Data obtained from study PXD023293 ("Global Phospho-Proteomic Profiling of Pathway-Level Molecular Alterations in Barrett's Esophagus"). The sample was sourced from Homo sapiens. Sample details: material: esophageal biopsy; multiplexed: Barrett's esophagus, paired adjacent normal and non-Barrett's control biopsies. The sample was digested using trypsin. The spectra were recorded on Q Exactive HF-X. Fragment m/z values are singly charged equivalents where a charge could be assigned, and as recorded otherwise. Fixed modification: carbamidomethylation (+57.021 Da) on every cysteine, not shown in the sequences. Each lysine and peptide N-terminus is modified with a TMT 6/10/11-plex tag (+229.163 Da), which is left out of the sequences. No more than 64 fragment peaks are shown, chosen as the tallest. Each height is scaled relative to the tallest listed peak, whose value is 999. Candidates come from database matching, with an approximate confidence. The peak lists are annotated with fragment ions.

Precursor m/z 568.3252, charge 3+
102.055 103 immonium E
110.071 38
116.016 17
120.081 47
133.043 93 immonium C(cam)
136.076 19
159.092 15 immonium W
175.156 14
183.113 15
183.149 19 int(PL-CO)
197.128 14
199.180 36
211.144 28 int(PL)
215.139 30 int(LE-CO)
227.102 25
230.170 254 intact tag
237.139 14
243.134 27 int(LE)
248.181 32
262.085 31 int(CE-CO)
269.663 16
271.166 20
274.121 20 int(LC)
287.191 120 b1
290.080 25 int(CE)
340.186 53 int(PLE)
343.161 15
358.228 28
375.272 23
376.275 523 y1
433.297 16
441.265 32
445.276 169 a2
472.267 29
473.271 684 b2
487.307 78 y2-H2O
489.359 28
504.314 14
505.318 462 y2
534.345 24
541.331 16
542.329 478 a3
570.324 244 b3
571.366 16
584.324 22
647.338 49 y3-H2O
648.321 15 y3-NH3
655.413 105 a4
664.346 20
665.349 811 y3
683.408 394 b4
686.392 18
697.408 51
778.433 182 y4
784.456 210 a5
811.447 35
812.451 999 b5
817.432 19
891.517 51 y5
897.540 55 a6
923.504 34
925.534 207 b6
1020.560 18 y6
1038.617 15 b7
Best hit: GWPLELLCEK
P(correct): 95%
Mods: only the fixed ones
Molecular formula: C73[13C]8H129N15[15N]2O20S
Error: +0.5 ppm
Share of listed intensity explained: 90%
Cleavages seen: 9 of 9